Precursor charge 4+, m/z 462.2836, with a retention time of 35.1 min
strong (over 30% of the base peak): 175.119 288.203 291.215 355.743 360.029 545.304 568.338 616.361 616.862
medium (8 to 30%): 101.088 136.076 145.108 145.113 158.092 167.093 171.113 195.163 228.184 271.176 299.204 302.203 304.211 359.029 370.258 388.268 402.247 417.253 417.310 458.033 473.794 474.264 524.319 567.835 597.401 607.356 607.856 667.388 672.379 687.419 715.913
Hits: unassigned

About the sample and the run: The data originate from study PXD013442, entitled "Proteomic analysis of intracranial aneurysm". Sample from Homo sapiens. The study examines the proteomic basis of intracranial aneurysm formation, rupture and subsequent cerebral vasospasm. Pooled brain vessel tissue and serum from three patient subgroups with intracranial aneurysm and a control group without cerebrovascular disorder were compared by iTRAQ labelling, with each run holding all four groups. Recorded for this sample: material: brain vessel tissue; groups in itraq mix: control and three intracranial aneurysm subgroups (pooled). Proteins were proteolysed with trypsin. Which instrument and fragmentation? LTQ Orbitrap and HCD.